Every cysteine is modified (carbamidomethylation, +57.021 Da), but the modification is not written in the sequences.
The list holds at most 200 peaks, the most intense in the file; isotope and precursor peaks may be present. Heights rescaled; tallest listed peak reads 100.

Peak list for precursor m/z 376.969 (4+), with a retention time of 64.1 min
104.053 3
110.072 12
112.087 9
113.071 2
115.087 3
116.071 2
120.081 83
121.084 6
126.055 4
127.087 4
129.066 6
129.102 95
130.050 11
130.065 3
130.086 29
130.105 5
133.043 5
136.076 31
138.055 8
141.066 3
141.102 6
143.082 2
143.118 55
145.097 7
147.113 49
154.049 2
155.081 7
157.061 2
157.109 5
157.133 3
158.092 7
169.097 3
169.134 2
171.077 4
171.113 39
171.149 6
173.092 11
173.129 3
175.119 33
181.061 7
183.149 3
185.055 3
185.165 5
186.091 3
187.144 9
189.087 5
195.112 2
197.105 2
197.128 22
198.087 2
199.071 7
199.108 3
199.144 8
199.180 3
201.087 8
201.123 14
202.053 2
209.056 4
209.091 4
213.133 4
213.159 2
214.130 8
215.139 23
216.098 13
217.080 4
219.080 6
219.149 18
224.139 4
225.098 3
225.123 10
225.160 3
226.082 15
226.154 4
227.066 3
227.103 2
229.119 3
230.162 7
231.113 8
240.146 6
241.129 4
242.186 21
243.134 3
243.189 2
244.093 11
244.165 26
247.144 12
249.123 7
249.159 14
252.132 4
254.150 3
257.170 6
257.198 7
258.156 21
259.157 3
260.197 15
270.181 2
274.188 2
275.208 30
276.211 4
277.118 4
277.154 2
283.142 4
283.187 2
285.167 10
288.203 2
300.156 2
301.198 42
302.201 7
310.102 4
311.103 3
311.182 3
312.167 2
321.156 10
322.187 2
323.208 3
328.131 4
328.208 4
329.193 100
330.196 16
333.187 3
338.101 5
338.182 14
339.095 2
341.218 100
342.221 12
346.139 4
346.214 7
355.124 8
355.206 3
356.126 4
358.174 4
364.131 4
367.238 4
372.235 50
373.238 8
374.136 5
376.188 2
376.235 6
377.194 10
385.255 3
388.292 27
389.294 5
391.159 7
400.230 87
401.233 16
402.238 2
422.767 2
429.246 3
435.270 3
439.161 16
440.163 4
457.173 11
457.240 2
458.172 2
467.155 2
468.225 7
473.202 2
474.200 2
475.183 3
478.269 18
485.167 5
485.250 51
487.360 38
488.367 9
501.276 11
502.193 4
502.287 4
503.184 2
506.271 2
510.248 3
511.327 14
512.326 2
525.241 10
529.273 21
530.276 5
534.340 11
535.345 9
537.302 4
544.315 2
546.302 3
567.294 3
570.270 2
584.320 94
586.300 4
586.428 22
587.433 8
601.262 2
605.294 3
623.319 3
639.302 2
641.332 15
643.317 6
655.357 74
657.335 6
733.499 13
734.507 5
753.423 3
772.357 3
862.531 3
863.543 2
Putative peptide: RTAAENEFVVLKK
Assignment confidence: near certain, 99%
Alternatives: -
Modified residues: none | Chemical formula: C67H113N19O20 | Calculated mass: 1503.8409 Da | Residues whose order the peaks leave open: R1-T2
Labelled peaks: 147.113 y1, 275.208 y2, 388.292 y3, 487.360 y4, 586.428 y5, 733.499 y6, 258.156 b2, 329.193 b3, 400.230 b4, 529.273 b5, 643.317 b6, 772.357 b7, 129.102 y1-18, 130.086 y1-17, 257.198 y2-18, 422.767 y7-18^2, 544.315 y9-18^2, 240.146 b2-18, 241.129 b2-17, 311.182 b3-18, 312.167 b3-17, 230.162 a2, 301.198 a3, 372.235 a4, 501.276 a5, 502.287 precursor^3, 346.214 internal FVV, 358.174 internal EFV-18, 376.188 internal EFV, 391.159 internal NEF, 112.087 immonium R-17, 120.081 immonium F, 121.084 immonium F isotope, 259.157 b2 isotope, 276.211 y2 isotope, 302.201 a3 isotope, 330.196 b3 isotope, 373.238 a4 isotope, 389.294 y3 isotope, 401.233 b4 isotope, 402.238 b4 2nd isotope, 488.367 y4 isotope, 530.276 b5 isotope, 587.433 y5 isotope, 734.507 y6 isotope

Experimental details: The sample was taken from Homo sapiens. Sample details: material: cell line; strain: OVKATE. Note that fragmentation was by HCD.